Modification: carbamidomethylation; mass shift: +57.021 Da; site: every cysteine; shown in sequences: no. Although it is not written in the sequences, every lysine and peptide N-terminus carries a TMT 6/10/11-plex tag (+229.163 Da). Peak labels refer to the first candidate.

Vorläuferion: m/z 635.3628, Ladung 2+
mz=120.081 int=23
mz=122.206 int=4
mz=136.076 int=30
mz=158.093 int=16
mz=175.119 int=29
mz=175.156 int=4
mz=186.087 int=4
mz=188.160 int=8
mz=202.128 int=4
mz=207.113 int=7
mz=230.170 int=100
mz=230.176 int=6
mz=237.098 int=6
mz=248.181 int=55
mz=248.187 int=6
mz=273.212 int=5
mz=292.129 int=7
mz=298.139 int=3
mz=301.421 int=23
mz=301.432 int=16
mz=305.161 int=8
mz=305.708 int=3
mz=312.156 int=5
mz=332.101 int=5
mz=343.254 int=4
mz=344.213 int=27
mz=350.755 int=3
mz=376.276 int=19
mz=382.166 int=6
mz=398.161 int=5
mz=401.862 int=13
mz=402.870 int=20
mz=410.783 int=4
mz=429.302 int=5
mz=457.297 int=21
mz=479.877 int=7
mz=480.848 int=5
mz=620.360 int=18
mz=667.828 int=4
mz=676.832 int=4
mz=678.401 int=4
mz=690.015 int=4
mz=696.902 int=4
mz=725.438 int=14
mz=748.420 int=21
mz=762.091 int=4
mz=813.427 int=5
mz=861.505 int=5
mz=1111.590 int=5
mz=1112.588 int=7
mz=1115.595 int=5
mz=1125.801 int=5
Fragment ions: whole tag = 230.170, immonium Y = 136.076, y1 = 175.119, b1 = 344.213, immonium F = 120.081, b4 = 748.420, b2 = 457.297, b3 = 620.360, y1-NH3 = 158.093, y2-NH3 = 305.161, a2 = 429.302, b5 = 861.505, y6 = 813.427
Plausible peptides:
1) NIYQLSFR (prob. 98%)
Modifications: only the fixed ones
Calculated mass: 1268.7080 Da
Precursor mass error: +2.4 ppm
Cleavages seen: 6 of 7
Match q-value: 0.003
Species: Mus musculus
Measured neutral mass: 1268.711 Da
Residues whose order the peaks leave open: S6-F7

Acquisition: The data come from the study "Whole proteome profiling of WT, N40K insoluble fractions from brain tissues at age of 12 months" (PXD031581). The biological source of the sample is Mus musculus. The sample: run type: fraction series; material: hippocampus; time: 12 months of age; extract: RIPA-insoluble fraction (8 M urea, 2% SDS); tmt mix: wild type and N40K transgenic; fraction: 25. Digestion: trypsin. The spectra come from Q Exactive HF, and fragmentation was by HCD.